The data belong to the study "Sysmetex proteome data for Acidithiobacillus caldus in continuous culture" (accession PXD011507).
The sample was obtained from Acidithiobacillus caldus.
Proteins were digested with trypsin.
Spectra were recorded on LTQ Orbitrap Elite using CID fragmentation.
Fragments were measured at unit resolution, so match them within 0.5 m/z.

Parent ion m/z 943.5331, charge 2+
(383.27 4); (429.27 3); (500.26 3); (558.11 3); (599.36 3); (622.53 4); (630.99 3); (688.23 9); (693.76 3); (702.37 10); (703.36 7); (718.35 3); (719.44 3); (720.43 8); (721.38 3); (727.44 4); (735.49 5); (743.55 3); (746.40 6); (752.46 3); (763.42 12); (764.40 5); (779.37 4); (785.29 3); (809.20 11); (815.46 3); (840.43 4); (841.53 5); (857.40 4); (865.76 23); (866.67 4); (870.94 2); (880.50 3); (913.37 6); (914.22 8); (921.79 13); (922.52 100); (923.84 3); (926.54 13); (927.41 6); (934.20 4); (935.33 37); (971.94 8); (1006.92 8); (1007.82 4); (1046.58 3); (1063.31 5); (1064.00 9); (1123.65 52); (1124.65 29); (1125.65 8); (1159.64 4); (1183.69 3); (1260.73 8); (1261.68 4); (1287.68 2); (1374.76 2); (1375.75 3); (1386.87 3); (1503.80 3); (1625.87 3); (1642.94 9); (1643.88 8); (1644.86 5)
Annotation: y4+ = 429.27, y5+ +A = 500.26, y6+ +V = 599.36, y7+ +Q = 727.44, y8+ +L = 840.43, y11+ +PSV = 1123.65, y12+ +H = 1260.73, y12++ = 630.99, y13+ +N = 1374.76, y13++ = 688.23, y14+ +E = 1503.80, y14++ = 752.46, y15++ +I = 809.20, y16++ +L = 865.76, b3+ +(+43.01)-ILI = 383.27, b6+ +ENH = 763.42, b9+ +PSV = 1046.58, b10+ +L = 1159.64, b11+ +Q = 1287.68, b12+ +V = 1386.87, b15+ +AGQ = 1642.94, y9-NH3+ = 922.52, b6-NH3+ = 746.40, b15-NH3+ = 1625.87, a6+ = 735.49, b6+ iso1 = 764.40, y11+ iso1 = 1124.65, y12+ iso1 = 1261.68, b15+ iso1 = 1643.88
Sequence: (+43.01)-ILIENHPSVLQVAGQPK
Assignment confidence: very likely
Modified residues: carbamylation on the N-terminus | Calculated mass: 1885.0421 Da | Mass error: +5.0 ppm | Matched intensity: 61% | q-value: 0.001 | Precursor neutral mass: 1885.052 Da | Order not shown by the fragments: P7-V9, G14-Q15, P16-K17